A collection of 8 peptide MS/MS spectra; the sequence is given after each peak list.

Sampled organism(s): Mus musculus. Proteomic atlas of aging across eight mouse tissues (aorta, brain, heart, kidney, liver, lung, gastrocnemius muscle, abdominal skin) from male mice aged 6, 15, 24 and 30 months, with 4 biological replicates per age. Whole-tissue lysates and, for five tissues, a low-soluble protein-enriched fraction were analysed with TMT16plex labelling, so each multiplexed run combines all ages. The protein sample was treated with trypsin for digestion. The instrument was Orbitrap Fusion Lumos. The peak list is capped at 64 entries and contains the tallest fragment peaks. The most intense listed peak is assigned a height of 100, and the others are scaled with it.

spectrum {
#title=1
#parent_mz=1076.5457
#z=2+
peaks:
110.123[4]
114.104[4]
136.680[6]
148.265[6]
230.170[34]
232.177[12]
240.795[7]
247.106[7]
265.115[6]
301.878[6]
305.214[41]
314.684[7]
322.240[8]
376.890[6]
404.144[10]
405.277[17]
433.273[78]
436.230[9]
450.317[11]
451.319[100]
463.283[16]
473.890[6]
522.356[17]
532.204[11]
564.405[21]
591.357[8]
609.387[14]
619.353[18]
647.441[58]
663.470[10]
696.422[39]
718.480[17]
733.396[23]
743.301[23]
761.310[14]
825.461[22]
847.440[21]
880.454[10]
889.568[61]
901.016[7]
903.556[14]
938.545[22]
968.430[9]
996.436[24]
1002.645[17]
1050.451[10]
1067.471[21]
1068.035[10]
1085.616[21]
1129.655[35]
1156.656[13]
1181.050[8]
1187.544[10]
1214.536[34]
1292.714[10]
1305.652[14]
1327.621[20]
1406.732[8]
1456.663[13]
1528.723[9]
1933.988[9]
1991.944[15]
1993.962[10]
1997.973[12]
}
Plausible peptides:
  [+304.2071]-QWNNC[+45.9877]AFLESSAK[+304.2071] - 0.90
Measured neutral mass: 2151.077 Da
Fragment ions:
m/z 451.319: y1
m/z 522.356: y2
m/z 609.387: y3
m/z 696.422: y4
m/z 825.461: y5
m/z 938.545: y6
m/z 1085.616: y7
m/z 1156.656: y8
m/z 1305.652: y9
m/z 433.273: b1
m/z 619.353: b2
m/z 733.396: b3
m/z 847.440: b4
m/z 996.436: b5
m/z 1067.471: b6
m/z 1214.536: b7
m/z 1327.621: b8
m/z 1456.663: b9
m/z 1050.451: b6-NH3
m/z 405.277: a1
m/z 591.357: a2
m/z 1068.035: p-NH3²⁺
m/z 305.214: whole tag

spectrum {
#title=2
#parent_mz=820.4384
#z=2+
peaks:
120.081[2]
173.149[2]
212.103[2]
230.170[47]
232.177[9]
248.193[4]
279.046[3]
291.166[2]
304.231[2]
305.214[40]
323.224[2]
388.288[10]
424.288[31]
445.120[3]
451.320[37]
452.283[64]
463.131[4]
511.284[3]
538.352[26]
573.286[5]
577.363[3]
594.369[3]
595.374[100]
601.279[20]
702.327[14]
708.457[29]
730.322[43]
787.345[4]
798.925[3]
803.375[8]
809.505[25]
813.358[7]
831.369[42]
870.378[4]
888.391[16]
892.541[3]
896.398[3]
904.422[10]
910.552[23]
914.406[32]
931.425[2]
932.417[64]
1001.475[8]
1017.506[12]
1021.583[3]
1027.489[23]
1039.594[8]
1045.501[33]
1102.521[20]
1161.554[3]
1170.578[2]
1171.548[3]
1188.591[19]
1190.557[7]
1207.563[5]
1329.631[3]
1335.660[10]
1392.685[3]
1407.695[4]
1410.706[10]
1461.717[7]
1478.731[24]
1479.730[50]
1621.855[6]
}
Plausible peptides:
  [+304.2071]-FC[+45.9877]ETTIGSK[+304.2071] - 0.90
Measured neutral mass: 1638.862 Da
Fragment ions:
m/z 451.320: y1
m/z 538.352: y2
m/z 595.374: y3
m/z 708.457: y4
m/z 809.505: y5
m/z 910.552: y6
m/z 1039.594: y7
m/z 1188.591: y8
m/z 452.283: b1
m/z 601.279: b2
m/z 730.322: b3
m/z 831.369: b4
m/z 932.417: b5
m/z 1045.501: b6
m/z 1102.521: b7
m/z 577.363: y3-H2O
m/z 892.541: y6-H2O
m/z 1021.583: y7-H2O
m/z 1170.578: y8-H2O
m/z 813.358: b4-H2O
m/z 914.406: b5-H2O
m/z 1027.489: b6-H2O
m/z 1171.548: b8-H2O
m/z 424.288: a1
m/z 573.286: a2
m/z 702.327: a3
m/z 803.375: a4
m/z 904.422: a5
m/z 1017.506: a6
m/z 279.046: internal C[+45.9877]E
m/z 120.081: imm(F)
m/z 305.214: whole tag

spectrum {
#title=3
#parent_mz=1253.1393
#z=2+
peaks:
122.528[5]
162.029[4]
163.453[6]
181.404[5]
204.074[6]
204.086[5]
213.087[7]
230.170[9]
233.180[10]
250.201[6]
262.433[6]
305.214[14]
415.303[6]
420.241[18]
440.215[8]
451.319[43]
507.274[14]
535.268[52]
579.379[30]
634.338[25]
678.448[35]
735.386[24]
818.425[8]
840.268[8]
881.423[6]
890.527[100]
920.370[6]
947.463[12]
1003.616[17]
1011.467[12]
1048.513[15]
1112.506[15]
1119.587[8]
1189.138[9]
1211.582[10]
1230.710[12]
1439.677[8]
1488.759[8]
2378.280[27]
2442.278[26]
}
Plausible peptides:
  (+304.21)-DDVTM(+15.99)ETVM(+15.99)GSLPDVQK(+304.21) - 0.99
Modified residues: a TMTpro tag on the N-terminus, oxidation on M5, oxidation on M9 and a TMTpro tag on K17; Measured neutral mass: 2504.264 Da
Fragment ions:
m/z 451.319: y1
m/z 579.379: y2
m/z 678.448: y3
m/z 890.527: y5
m/z 1003.616: y6
m/z 420.241: b1
m/z 535.268: b2
m/z 634.338: b3
m/z 735.386: b4
m/z 1011.467: b6
m/z 1112.506: b7
m/z 1211.582: b8
m/z 1230.710: y9-CH4SO
m/z 818.425: b5-CH4SO
m/z 947.463: b6-CH4SO
m/z 1048.513: b7-CH4SO
m/z 507.274: a2
m/z 213.087: internal PD
m/z 440.215: internal PDVQ
m/z 305.214: whole tag

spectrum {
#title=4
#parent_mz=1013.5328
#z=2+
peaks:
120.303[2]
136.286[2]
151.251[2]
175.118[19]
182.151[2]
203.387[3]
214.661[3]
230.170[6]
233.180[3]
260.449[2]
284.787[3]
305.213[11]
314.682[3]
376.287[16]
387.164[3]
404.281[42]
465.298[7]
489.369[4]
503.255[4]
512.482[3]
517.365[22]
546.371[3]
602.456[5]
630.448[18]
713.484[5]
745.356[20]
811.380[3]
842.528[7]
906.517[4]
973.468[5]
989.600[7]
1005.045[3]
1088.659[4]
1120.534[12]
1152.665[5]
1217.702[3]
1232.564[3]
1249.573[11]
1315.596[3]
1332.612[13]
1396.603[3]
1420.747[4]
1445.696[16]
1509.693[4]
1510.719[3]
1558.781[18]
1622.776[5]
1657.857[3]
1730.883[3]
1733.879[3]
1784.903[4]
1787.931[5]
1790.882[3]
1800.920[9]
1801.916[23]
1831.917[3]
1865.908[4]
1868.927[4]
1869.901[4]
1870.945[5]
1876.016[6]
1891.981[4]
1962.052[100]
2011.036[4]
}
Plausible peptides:
  (+304.21)-VLLM(+15.99)EFVEGGQVNDR - 0.99
Modified residues: a TMTpro tag on the N-terminus and oxidation on M4; Measured neutral mass: 2025.051 Da
Fragment ions:
m/z 175.118: y1
m/z 503.255: y4
m/z 745.356: y7
m/z 973.468: y9
m/z 1120.534: y10
m/z 1249.573: y11
m/z 1396.603: y12
m/z 1509.693: y13
m/z 1622.776: y14
m/z 404.281: b1
m/z 517.365: b2
m/z 630.448: b3
m/z 906.517: b5
m/z 1152.665: b7
m/z 387.164: y3-NH3
m/z 1332.612: y12-CH4SO
m/z 1445.696: y13-CH4SO
m/z 1558.781: y14-CH4SO
m/z 713.484: b4-CH4SO
m/z 842.528: b5-CH4SO
m/z 989.600: b6-CH4SO
m/z 1088.659: b7-CH4SO
m/z 1217.702: b8-CH4SO
m/z 1787.931: b14-CH4SO
m/z 376.287: a1
m/z 489.369: a2
m/z 602.456: a3
m/z 305.213: whole tag

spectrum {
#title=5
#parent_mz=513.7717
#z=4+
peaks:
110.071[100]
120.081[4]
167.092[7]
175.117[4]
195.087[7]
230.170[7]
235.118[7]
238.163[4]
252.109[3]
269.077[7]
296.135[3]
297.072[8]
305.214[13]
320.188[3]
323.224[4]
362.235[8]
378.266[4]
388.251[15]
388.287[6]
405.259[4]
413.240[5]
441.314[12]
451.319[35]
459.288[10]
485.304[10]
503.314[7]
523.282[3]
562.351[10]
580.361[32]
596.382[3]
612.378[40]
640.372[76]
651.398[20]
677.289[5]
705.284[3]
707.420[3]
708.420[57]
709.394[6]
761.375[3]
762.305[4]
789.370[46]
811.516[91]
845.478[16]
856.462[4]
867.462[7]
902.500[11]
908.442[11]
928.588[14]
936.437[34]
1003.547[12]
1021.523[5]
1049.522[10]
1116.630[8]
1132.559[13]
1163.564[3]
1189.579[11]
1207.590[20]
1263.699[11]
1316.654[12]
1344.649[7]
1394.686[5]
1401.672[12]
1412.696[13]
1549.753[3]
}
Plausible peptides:
  [+304.2071]-TPHC[+45.9877]FLTGHGAEK[+304.2071] - 0.90
Measured neutral mass: 2051.058 Da
Fragment ions:
m/z 451.319: y1
m/z 580.361: y2
m/z 651.398: y3
m/z 708.420: y4
m/z 845.478: y5
m/z 902.500: y6
m/z 1003.547: y7
m/z 1116.630: y8
m/z 1263.699: y9
m/z 1412.696: y10
m/z 1549.753: y11
m/z 503.314: b2
m/z 640.372: b3
m/z 789.370: b4
m/z 936.437: b5
m/z 1049.522: b6
m/z 1207.590: b8
m/z 1344.649: b9
m/z 1401.672: b10
m/z 562.351: y2-H2O
m/z 1394.686: y10-H2O
m/z 485.304: b2-H2O
m/z 1132.559: b7-H2O
m/z 1189.579: b8-H2O
m/z 378.266: a1
m/z 612.378: a3
m/z 761.375: a4
m/z 908.442: a5
m/z 1021.523: a6
m/z 1316.654: a9
m/z 167.092: internal GH-CO
m/z 195.087: internal GH
m/z 235.118: internal PH
m/z 252.109: internal GHG
m/z 269.077: internal C[+45.9877]F-CO
m/z 296.135: internal TGH
m/z 297.072: internal C[+45.9877]F
m/z 110.071: imm(H)
m/z 120.081: imm(F)
m/z 305.214: whole tag

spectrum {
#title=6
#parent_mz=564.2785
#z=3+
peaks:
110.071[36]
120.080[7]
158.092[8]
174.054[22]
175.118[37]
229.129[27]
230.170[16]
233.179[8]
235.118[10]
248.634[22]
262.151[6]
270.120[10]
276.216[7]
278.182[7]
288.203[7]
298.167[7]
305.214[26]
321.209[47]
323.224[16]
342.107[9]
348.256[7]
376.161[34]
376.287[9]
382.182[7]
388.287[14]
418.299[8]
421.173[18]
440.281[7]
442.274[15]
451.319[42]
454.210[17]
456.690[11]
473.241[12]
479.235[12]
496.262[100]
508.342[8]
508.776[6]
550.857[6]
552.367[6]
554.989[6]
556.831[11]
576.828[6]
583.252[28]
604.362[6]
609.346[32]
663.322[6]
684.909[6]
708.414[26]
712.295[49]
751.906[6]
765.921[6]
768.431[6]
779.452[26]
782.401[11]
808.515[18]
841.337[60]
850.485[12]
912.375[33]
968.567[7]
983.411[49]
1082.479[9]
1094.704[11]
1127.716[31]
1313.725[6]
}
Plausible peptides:
  [+304.2071]-C[+45.9877]EEEAAVLPHSR - 0.90
Measured neutral mass: 1689.814 Da
Fragment ions:
m/z 175.118: y1
m/z 262.151: y2
m/z 496.262: y4
m/z 248.634: y4²⁺
m/z 609.346: y5
m/z 708.414: y6
m/z 779.452: y7
m/z 850.485: y8
m/z 454.210: b1
m/z 583.252: b2
m/z 712.295: b3
m/z 841.337: b4
m/z 912.375: b5
m/z 983.411: b6
m/z 1082.479: b7
m/z 158.092: y1-NH3
m/z 382.182: y3-NH3
m/z 479.235: y4-NH3
m/z 235.118: internal PH
m/z 110.071: imm(H)
m/z 305.214: whole tag

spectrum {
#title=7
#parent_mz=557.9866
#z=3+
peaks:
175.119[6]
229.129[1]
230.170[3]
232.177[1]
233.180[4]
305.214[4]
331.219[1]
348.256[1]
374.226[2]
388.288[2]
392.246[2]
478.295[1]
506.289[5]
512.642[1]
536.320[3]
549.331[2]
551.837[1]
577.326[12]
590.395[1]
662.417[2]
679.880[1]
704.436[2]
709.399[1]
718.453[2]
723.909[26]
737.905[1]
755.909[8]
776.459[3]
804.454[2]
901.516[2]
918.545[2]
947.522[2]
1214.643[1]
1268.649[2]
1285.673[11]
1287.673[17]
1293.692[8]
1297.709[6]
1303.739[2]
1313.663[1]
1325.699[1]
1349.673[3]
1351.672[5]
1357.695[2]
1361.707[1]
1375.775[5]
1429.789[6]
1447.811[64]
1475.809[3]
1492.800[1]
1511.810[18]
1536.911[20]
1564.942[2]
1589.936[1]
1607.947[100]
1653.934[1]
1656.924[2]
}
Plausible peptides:
  (+304.21)-SNALNM(+15.99)NK(+304.21)R - 0.90
Modified residues: a TMTpro tag on the N-terminus, oxidation on M6 and a TMTpro tag on K8; Measured neutral mass: 1670.938 Da
Fragment ions:
m/z 175.119: y1
m/z 392.246: b1
m/z 506.289: b2
m/z 577.326: b3
m/z 804.454: b5
m/z 590.395: y2-NH3
m/z 704.436: y3-NH3
m/z 918.545: y5-CH4SO
m/z 478.295: a2
m/z 549.331: a3
m/z 776.459: a5
m/z 305.214: whole tag

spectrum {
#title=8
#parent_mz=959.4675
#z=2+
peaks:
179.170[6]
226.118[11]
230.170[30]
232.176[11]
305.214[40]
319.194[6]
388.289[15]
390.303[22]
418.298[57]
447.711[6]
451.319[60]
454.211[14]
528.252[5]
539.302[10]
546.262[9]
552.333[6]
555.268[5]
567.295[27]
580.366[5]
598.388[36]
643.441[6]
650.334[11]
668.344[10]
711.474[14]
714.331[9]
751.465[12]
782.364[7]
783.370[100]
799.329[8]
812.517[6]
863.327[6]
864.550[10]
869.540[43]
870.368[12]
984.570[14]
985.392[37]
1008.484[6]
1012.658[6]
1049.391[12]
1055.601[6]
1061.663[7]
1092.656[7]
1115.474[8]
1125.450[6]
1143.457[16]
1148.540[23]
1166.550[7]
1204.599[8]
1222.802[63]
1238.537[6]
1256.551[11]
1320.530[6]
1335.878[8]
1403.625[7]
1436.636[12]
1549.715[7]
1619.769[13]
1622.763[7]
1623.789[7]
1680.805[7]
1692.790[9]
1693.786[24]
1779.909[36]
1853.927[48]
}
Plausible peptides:
  [+304.2071]-LC[+45.9877]M[+15.9949]C[+45.9877]ADGTLFK[+304.2071] - 0.90
Measured neutral mass: 1916.920 Da
Fragment ions:
m/z 451.319: y1
m/z 598.388: y2
m/z 711.474: y3
m/z 812.517: y4
m/z 869.540: y5
m/z 984.570: y6
m/z 1055.601: y7
m/z 1204.599: y8
m/z 418.298: b1
m/z 567.295: b2
m/z 714.331: b3
m/z 863.327: b4
m/z 1049.391: b6
m/z 1436.636: y10-CH4SO
m/z 650.334: b3-CH4SO
m/z 799.329: b4-CH4SO
m/z 870.368: b5-CH4SO
m/z 985.392: b6-CH4SO
m/z 1143.457: b8-CH4SO
m/z 1256.551: b9-CH4SO
m/z 390.303: a1
m/z 539.302: a2
m/z 305.214: whole tag